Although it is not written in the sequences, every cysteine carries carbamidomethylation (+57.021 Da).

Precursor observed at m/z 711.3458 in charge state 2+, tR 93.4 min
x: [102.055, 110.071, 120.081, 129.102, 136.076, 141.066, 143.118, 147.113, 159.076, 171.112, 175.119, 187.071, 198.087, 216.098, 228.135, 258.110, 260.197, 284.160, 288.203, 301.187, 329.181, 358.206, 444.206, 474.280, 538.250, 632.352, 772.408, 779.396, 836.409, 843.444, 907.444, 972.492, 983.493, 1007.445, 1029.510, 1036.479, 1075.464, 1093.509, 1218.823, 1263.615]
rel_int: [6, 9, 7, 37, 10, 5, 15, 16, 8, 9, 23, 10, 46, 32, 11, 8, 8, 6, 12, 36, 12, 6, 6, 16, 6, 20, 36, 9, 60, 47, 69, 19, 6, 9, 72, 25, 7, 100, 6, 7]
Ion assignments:
- 175.119: y1 +R
- 288.203: y2 +L
- 474.280: y3 +W
- 632.352: y5 +SA
- 836.409: y7 +GM[Oxidation]
- 907.444: y8 +A
- 1036.479: y9 +E
- 1093.509: y10 +G
- 1263.615: y12 +GL
- 159.076: b2 +AS
- 216.098: b3 +G
- 329.181: b4 +L
- 772.408: y7-CH4SO
- 843.444: y8-CH4SO
- 972.492: y9-CH4SO
- 1029.510: y10-CH4SO
- 538.250: y10-H2O++
- 141.066: b2-H2O
- 198.087: b3-H2O
- 301.187: a4
- 143.118: int GL-CO
- 171.112: int GL
- 187.071: int GE
- 228.135: int GLG
- 258.110: int GEA
- 102.055: immonium E
Interpretation: ASGLGEAGM[Oxidation]SAWLR
Est. probability: 99%
Modifications: oxidation on M9; Formula: C60H96N18O20S; Theoretical neutral mass: 1420.6769 Da; Bonds covered: 10 of 13; Source protein: Phosphatidylinositol 3,4,5-trisphosphate 5-phosphatase 2 (INPPL1, O15357); Position in protein: 1193-1206; Observed mass: 1420.677 Da; Order not shown by the fragments: A1-S2, G8-M9, S10-A11

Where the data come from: Sample species: Homo sapiens. Digestion protease: trypsin. The technique used to fragment the peptides was HCD.